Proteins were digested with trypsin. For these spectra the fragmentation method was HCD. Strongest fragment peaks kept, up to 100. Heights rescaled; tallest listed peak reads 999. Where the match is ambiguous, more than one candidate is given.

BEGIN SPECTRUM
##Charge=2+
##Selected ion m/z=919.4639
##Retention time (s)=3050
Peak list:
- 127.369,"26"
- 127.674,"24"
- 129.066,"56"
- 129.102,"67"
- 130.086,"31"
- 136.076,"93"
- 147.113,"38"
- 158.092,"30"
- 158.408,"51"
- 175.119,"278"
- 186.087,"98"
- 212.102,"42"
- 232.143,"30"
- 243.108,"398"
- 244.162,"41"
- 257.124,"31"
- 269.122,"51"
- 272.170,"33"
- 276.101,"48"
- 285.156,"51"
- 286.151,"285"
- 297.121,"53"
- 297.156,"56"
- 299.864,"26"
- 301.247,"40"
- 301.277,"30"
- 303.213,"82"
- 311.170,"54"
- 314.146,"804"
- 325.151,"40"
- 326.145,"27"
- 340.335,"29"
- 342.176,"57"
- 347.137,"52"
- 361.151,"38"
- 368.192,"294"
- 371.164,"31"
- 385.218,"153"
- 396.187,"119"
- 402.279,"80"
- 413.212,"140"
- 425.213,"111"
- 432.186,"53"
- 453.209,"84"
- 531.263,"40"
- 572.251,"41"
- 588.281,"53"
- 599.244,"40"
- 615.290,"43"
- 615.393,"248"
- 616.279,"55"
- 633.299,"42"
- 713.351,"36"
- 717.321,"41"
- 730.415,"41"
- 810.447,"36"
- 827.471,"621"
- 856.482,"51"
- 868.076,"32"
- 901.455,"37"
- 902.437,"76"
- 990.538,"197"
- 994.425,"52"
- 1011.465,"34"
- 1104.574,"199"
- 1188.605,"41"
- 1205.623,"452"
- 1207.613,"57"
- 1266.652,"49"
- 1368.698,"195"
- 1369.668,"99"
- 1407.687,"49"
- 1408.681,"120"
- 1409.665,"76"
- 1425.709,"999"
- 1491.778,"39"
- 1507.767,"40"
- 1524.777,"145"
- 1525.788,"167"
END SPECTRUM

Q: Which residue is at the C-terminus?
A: Arginine, written R.

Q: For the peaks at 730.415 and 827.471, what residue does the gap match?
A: The separation is 97.056, consistent with proline (P) at residue mass 97.053.

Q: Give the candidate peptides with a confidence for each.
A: {"GANAVGYTNYPDNVVKR": 0.99}

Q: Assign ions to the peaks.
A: y12 = 1425.709, b4 = 314.146, y7 = 827.471, y10 = 1205.623, b3 = 243.108, a4 = 286.151, y1 = 175.119, y5 = 615.393, y9 = 1104.574, y8 = 990.538, y11 = 1368.698, y13 isotope = 1525.788, a5 = 385.218, y13 = 1524.777, b5 = 413.212, y12-17 = 1408.681, b5-17 = 396.187, int(AN) = 186.087, immonium Y = 136.076, b6-17 = 453.209, y2 = 303.213, y3 = 402.279, int(NAVG) = 342.176, b2 = 129.066, b4-17 = 297.121, b10-17 = 994.425, int(NAV) = 285.156, y12-18 = 1407.687, b7-18 = 615.290, b7 = 633.299, y6 = 730.415, b8-17 = 717.321, y10-17 = 1188.605, y13-17 = 1507.767, y12(2+) = 713.351, y7-17 = 810.447, int(ANA) = 257.124, y1-17 = 158.092

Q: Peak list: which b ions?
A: b2, b3, b4, b5 and b7.